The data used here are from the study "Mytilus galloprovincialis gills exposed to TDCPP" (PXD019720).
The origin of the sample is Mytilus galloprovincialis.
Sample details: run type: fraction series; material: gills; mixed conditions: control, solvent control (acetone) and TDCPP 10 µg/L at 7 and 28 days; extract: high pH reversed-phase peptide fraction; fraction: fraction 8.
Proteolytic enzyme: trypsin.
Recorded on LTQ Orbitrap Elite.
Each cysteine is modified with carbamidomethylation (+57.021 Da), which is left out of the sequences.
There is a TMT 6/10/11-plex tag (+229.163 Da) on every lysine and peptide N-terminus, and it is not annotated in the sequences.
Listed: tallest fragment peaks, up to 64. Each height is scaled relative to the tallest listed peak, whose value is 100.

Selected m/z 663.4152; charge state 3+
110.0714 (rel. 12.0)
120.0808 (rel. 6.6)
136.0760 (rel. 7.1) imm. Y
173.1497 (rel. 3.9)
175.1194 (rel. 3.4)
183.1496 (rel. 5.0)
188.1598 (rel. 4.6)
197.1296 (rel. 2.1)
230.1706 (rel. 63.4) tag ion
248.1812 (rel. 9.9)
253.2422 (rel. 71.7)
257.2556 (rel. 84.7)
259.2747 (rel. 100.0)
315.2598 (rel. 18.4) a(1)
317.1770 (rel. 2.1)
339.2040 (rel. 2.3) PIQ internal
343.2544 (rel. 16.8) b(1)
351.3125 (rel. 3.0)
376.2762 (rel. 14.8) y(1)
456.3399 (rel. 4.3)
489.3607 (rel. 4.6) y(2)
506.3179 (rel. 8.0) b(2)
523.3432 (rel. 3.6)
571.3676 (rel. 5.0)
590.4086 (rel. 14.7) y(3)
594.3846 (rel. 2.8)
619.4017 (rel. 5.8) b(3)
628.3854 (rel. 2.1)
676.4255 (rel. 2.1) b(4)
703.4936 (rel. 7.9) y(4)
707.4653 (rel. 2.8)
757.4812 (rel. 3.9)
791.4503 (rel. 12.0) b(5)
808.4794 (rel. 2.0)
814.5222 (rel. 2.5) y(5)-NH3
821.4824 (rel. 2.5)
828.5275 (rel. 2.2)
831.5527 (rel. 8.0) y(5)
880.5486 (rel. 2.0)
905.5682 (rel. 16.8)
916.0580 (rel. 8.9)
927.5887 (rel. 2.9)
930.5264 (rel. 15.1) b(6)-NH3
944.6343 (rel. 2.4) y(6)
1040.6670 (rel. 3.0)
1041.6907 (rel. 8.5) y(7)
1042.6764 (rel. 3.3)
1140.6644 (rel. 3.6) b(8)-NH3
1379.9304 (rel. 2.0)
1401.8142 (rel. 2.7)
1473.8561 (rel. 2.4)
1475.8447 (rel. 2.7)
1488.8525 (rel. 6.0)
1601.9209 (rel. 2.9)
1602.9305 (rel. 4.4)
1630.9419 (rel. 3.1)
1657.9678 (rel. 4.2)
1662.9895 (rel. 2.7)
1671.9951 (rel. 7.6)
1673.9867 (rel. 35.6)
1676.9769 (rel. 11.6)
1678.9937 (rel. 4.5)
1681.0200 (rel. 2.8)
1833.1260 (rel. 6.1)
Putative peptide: LYLGDRPIQITLK [99%]
Modified residues: only the fixed ones; Chemical formula: C87[13C]8H160N20[15N]2O23; Calculated monoisotopic mass: 1987.2236 Da; Explained intensity: 31%; Bond coverage: 12 of 12; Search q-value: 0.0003; Organism: Mytilus galloprovincialis